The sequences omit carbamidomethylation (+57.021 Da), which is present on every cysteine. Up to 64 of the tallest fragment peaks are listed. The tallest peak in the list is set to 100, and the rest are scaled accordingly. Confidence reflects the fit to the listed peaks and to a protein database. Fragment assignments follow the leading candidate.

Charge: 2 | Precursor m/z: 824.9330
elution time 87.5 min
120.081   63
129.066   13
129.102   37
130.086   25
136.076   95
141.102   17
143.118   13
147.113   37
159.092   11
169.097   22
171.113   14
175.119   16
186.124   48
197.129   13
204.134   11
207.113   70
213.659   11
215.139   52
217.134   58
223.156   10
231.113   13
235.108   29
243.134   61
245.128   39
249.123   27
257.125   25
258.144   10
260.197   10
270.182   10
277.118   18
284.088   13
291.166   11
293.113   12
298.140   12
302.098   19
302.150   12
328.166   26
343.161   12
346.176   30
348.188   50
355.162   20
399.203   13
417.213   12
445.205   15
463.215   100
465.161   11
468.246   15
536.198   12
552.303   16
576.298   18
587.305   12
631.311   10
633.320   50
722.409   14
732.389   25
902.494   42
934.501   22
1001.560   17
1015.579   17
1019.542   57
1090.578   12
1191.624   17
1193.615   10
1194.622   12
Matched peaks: 147.113 y1+, 552.303 y4+, 722.409 y6+, 1019.542 y9+, 1090.578 y10+, 1191.624 y11+, 129.102 y1-H2O+, 130.086 y1-NH3+, 258.144 y2-H2O+, 587.305 y11-H2O++, 186.124 a2+, 298.140 int. PAE, 328.166 int. PFT-H2O, 346.176 int. PFT, 355.162 int. PAEG, 417.213 int. PFTA, 468.246 int. PAEGL, 631.311 int. PAEGLY, 120.081 imm(F), 136.076 imm(Y)
Call: NVPFTAPAEGLYLEK [90%]
Modified residues: none
Mass error: +0.4 ppm
Backbone bonds with an ion: 6 of 14
Source protein: tRNA pseudouridine synthase A (truA, P65848)
Protein positions: 226-240
Organism: Staphylococcus aureus
Observed mass: 1647.851 Da
Order taken from the database: N1-F4, P7-E9, G10-L11, Y12-E14

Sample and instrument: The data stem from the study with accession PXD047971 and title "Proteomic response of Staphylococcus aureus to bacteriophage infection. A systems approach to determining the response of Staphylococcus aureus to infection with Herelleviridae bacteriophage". Derived from Staphylococcus aureus. Proteins were cut into peptides with trypsin. The peptides were measured on Q Exactive HF.